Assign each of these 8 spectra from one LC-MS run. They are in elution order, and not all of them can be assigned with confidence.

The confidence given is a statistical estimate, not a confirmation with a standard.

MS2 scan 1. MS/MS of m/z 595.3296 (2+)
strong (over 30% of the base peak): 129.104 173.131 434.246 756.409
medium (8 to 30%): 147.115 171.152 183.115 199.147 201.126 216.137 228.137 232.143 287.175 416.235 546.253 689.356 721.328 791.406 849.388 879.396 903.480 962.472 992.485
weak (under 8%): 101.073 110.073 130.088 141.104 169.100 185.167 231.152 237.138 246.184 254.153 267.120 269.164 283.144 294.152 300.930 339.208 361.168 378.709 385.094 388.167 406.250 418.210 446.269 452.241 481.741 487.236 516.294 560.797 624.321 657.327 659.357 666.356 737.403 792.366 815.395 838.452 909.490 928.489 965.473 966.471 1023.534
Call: ASKFPLQAN(deam)GR
Reliability: 95%
Residues the ladder does not order: A1-S2, L6-Q7, A8-N9, G10-R11
Matched peaks:
imm(Q): 101.073
y2: 232.143
b3-H2O: 269.164
b3: 287.175
int PLQ: 339.208
y7++: 378.709
a4: 406.250
b4-H2O: 416.235
y4: 418.210
b4: 434.246
y8++: 452.241
y9++: 516.294
y6: 659.357
y7: 756.409
y8: 903.480

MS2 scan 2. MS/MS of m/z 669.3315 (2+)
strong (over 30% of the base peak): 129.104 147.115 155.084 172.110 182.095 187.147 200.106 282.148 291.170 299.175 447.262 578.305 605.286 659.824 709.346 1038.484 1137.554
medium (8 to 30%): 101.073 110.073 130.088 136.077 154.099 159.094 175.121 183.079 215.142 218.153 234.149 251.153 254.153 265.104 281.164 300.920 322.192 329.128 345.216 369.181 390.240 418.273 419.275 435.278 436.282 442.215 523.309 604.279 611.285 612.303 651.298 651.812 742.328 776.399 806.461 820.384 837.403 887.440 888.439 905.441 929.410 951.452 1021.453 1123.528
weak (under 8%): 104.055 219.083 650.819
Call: QAVSNQMMGVGSK at M+1
Reliability: 99%
Residues the ladder does not order: Q1-A2
Matched peaks:
a1: 101.073
imm(M): 104.055
y1-H2O: 129.104
y1-NH3: 130.088
y1: 147.115
a2: 172.110
b2-H2O: 182.095
b2-NH3: 183.079
b2: 200.106
y2: 234.149
b3-H2O: 281.164
b3-NH3: 282.148
y3: 291.170
b3: 299.175
b4-NH3: 369.181
y4: 390.240
y5: 447.262
y6: 578.305
b6-NH3: 611.285
parent-H2O++: 659.824
y7: 709.346
b7-NH3: 742.328
y8-NH3: 820.384
y8: 837.403
b9-H2O: 929.410
y9: 951.452
y10-NH3: 1021.453
y10: 1038.484
y11: 1137.554

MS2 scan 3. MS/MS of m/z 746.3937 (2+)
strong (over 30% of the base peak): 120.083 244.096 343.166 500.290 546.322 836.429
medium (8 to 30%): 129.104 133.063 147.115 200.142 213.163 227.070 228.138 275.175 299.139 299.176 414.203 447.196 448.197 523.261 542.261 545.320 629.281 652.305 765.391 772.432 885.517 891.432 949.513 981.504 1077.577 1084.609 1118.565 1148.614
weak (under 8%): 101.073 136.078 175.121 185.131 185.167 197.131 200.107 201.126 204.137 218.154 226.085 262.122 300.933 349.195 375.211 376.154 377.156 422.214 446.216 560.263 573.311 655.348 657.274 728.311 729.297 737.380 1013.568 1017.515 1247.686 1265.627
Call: DQVAQIALETM(ox)AGK at M+1
Reliability: 99%
Residues the ladder does not order: D1-Q2
Matched peaks:
imm(Q): 101.073
y1-H2O: 129.104
y1: 147.115
int IA: 185.131
int AQ: 200.107
int QV-CO: 200.142
y2: 204.137
b2-H2O: 226.085
b2-NH3: 227.070
int QV: 228.138
b2: 244.096
y3: 275.175
int QVA: 299.176
b3: 343.166
int TM(ox)AG: 377.156
b4: 414.203
y4: 422.214
y5: 523.261
b5: 542.261
y6: 652.305
b6: 655.348
parent-NH3++: 737.380
y7: 765.391
y8-CH4SO: 772.432
y8: 836.429
y9-CH4SO: 885.517
y9: 949.513
y10-CH4SO: 1013.568
y10: 1077.577
y11-CH4SO: 1084.609
y11: 1148.614
y12: 1247.686

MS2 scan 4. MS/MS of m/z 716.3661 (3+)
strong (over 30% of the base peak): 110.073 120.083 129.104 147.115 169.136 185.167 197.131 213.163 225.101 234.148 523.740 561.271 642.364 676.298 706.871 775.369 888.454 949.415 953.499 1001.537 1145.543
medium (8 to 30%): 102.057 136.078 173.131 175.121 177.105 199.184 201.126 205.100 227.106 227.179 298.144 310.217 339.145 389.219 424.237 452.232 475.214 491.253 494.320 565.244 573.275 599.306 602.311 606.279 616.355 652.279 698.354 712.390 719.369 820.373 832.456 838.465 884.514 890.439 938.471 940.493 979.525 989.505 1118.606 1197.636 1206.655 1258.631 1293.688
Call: YTHYSPAEPVIIVDGDNQK at M+1
Reliability: 99%
Residues the ladder does not order: Y1-Y4, P6-A7, G15-D16, N17-Q18
Matched peaks:
imm(E): 102.057
imm(H): 110.073
y1-H2O: 129.104
imm(Y): 136.078
y1: 147.115
int PV-CO: 169.136
int VI-CO: 185.167
int PV: 197.131
int II-CO: 199.184
int VI: 213.163
int EP: 227.106
int II: 227.179
int PAE: 298.144
int PVI: 310.217
y3: 389.219
b8++: 475.214
b9++: 523.740
y5: 561.271
b4: 565.244
b10++: 573.275
b5: 652.279
y6: 676.298
y7: 775.369
b7: 820.373
y8: 888.454
b8: 949.415
y9: 1001.537
b10: 1145.543
b11: 1258.631

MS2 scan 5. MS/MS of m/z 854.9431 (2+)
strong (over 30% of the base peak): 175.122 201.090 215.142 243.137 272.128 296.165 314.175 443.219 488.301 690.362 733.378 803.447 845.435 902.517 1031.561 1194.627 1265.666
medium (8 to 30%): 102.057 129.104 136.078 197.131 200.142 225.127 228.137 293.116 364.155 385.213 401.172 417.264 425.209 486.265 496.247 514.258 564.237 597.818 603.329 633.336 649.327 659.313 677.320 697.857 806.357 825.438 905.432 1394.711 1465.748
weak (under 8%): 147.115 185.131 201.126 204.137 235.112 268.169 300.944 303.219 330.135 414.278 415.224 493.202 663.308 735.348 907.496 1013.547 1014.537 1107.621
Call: EIAEAYEVLSDANKR at M+1
Reliability: 99%
Residues the ladder does not order: E1-I2
Matched peaks:
a1: 102.057
imm(Y): 136.078
y1: 175.122
int IA: 185.131
int AE: 201.090
int LS: 201.126
a2: 215.142
b2-H2O: 225.127
int AY: 235.112
b2: 243.137
int AEA: 272.128
int YE: 293.116
b3-H2O: 296.165
y2: 303.219
b3: 314.175
int EAY: 364.155
int IAEA: 385.213
a4: 415.224
y3: 417.264
b4-H2O: 425.209
b4: 443.219
a5: 486.265
y4: 488.301
int EAYE: 493.202
b5-H2O: 496.247
b5: 514.258
y10++: 597.818
y5: 603.329
y11++: 633.336
a6: 649.327
b6-H2O: 659.313
b6: 677.320
y6: 690.362
y12++: 697.857
y13++: 733.378
y7: 803.447
parent-H2O++: 845.435
y8: 902.517
b8: 905.432
y9-H2O: 1013.547
y9-NH3: 1014.537
y9: 1031.561
y10: 1194.627
y11: 1265.666
y12: 1394.711
y13: 1465.748

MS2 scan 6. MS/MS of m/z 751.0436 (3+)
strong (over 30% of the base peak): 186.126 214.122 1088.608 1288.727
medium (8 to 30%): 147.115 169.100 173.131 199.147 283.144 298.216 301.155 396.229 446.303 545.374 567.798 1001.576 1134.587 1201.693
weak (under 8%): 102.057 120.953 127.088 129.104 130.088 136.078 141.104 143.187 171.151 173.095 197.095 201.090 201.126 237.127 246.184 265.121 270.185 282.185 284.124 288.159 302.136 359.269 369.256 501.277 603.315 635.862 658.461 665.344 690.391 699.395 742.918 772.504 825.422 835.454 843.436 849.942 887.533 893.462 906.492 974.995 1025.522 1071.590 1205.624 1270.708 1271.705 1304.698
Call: AETYSFEDLDKYESLQAIK at M+1
Reliability: 85%
Alternative assignments: another sequence or form 15%
Residues the ladder does not order: A1-E2, F6-I18
Matched peaks:
imm(E): 102.057
y1-H2O: 129.104
y1-NH3: 130.088
imm(Y): 136.078
y1: 147.115
a2: 173.095
b2: 201.090
b3: 302.136
y14++: 849.942
y15++: 893.462
y16++: 974.995
y17++: 1025.522

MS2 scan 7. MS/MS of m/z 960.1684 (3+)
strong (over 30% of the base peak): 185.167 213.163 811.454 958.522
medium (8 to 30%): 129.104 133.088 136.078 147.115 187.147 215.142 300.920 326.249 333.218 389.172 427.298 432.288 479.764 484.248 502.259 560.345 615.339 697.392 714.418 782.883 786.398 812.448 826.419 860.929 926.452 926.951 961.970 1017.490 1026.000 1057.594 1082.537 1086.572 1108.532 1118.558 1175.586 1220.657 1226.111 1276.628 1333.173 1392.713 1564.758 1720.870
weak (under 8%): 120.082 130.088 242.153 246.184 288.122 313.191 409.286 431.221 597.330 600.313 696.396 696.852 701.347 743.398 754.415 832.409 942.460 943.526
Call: LVLTTDALQAMGVGDGDYVFGGHQVSVK at M+1
Reliability: 65%
Alternative assignments: IVLTTDALQAMGVGDGDYVFGGHQVSVK at M+1 35%
Matched peaks for the leading candidate:
imm(F): 120.082
y1-H2O: 129.104
y1-NH3: 130.088
imm(Y): 136.078
y1: 147.115
a2: 185.167
int LT-CO: 187.147
b2: 213.163
int LT: 215.142
int LQ: 242.153
y2: 246.184
int TDA: 288.122
int ALQ: 313.191
b3: 326.249
y3: 333.218
int TTDA: 389.172
b4-H2O: 409.286
b4: 427.298
int LTTD: 431.221
y4: 432.288
y9++: 479.764
y5: 560.345
b7-H2O: 696.396
y13++: 696.852
b7: 714.418
y15++: 782.883
y8: 811.454
y17++: 860.929
y18++: 926.452
y18++ iso1: 926.951
y9: 958.522
y19++: 961.970
y20-NH3++: 1017.490
y20++: 1026.000
y10: 1057.594
y21++: 1082.537
y23++: 1175.586
y11: 1220.657
y24++: 1226.111
y25++: 1276.628
y26++: 1333.173
y13: 1392.713
y15: 1564.758

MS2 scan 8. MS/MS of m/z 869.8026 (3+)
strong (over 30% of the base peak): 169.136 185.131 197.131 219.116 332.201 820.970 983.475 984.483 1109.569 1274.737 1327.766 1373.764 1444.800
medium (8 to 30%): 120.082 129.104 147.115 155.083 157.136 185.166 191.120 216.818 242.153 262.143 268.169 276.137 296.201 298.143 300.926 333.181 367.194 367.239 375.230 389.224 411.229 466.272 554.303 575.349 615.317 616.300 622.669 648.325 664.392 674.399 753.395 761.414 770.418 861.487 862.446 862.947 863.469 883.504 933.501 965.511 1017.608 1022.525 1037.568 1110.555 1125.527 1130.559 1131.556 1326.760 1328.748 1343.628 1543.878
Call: IAGIATNEIPGILSM(ox)SGGFISDIADK at M+1
Reliability: 99%
Residues the ladder does not order: I1-A2, I4-E8, P10-G11, S14-M15, G18-F19, S21-I23
Matched peaks:
imm(F): 120.082
y1-H2O: 129.104
y1: 147.115
a2: 157.136
b2: 185.131
b3: 242.153
y2: 262.143
int IPG: 268.169
y3: 333.181
y6: 648.325
b8-NH3: 753.395
y7: 761.414
b8: 770.418
y17++: 862.446
y17++ iso1: 862.947
parent-H2O+++: 863.469
b9: 883.504
y9: 965.511
y10: 1022.525
b11: 1037.568
y11: 1109.569
y13: 1343.628

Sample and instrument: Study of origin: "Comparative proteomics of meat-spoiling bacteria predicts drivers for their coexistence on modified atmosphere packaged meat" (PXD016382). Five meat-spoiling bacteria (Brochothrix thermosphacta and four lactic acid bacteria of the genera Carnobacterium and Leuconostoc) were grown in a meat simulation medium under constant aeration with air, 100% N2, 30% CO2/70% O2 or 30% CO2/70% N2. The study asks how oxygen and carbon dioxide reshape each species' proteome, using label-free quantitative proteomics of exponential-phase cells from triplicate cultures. Conditions of this sample: material: bacterial cells; medium: meat simulation medium; time: exponential growth phase. The proteins had been digested by trypsin. Fragmentation: HCD; instrument: Q Exactive HF-X.